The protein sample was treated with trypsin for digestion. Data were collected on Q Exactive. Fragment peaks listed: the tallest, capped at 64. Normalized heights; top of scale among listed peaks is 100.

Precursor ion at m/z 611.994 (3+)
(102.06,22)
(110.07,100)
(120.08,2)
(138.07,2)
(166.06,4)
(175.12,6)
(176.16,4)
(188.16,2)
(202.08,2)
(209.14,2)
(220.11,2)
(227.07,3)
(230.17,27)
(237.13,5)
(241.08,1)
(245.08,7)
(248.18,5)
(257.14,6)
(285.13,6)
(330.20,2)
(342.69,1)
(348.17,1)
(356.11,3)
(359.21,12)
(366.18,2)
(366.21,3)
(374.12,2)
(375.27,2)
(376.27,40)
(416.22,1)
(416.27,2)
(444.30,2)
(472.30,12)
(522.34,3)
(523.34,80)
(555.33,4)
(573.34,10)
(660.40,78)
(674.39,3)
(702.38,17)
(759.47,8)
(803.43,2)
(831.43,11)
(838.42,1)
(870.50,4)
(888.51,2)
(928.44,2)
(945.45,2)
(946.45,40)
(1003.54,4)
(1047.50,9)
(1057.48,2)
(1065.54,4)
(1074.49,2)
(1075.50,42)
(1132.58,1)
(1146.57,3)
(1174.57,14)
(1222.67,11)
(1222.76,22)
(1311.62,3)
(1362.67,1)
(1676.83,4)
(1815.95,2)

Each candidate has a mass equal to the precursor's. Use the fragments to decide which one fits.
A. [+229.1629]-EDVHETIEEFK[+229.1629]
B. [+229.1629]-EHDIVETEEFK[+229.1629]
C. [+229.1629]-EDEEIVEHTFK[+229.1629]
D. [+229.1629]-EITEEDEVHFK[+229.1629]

D: [+229.1629]-EITEEDEVHFK[+229.1629]. Matched b and y ions per candidate: 4 for A, 4 for B, 4 for C and 17 for D.

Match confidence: 0.99
Explained peaks:
102.06 immonium E
110.07 immonium H
120.08 immonium F
209.14 internal VH-28
227.07 internal ED-18
230.17 tag ion
237.13 internal VH
245.08 internal ED
257.14 internal HF-28
285.13 internal HF
348.17 internal EVH-18
356.11 internal EED-18
359.21 b1
366.18 internal EVH
374.12 internal EED
376.27 y1
444.30 a2
472.30 b2
523.34 y2
555.33 b3-18
573.34 b3
660.40 y3
674.39 a4
702.38 b4
759.47 y4
803.43 a5
831.43 b5
870.50 y5-18
888.51 y5
928.44 b6-18
946.45 b6
1003.54 y6
1047.50 a7
1057.48 b7-18
1075.50 b7
1132.58 y7
1146.57 a8
1174.57 b8
1311.62 b9
1362.67 y9